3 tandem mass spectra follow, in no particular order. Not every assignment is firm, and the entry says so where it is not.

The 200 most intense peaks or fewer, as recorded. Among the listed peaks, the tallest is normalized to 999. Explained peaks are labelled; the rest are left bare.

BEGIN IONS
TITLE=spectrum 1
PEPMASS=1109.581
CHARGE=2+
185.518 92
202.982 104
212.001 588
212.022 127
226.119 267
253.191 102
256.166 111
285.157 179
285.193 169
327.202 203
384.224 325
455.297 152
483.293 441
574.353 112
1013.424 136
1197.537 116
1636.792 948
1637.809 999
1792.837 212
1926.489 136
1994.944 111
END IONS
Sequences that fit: unassigned
Neutral mass: 2217.147 Da

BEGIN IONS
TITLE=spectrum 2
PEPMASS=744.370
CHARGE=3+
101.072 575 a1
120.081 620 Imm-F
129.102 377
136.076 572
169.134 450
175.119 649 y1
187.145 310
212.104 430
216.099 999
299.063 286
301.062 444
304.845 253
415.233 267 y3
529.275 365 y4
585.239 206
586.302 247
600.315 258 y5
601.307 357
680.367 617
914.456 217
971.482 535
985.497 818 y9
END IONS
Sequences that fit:
* QAEAEEFVQTLGQSLANPE[Methyl]R (confidence 40%)
* something else (confidence 60%)
Neutral mass: 2230.088 Da

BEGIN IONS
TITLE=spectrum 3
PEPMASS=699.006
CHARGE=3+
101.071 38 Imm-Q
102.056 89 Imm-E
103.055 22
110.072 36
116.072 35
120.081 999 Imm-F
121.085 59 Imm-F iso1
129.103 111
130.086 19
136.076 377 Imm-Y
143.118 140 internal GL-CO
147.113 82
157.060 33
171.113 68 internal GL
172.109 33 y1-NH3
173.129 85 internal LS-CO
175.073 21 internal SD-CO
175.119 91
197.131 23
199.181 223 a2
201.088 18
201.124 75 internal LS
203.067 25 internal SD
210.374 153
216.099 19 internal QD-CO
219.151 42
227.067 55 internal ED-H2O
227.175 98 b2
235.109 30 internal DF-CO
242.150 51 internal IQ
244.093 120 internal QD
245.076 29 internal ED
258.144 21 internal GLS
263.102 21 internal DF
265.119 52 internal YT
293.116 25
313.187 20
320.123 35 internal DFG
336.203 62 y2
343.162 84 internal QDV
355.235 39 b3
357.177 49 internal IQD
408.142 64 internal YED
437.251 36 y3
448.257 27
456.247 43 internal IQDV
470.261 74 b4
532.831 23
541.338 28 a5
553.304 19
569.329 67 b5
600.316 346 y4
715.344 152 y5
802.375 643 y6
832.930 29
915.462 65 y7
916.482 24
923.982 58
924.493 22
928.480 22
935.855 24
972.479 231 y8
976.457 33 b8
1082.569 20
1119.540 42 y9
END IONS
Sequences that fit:
* LIQDVYEDFGLSDYTFR[Methyl] (confidence 80%)
* something else (confidence 20%)
Neutral mass: 2093.996 Da

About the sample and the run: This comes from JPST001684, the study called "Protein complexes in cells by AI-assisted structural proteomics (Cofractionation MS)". Species: Bacillus subtilis subsp. subtilis str. 168. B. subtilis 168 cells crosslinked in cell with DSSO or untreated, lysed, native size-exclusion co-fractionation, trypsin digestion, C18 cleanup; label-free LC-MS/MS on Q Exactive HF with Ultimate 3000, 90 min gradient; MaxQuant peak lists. Proteolysis was carried out with trypsin.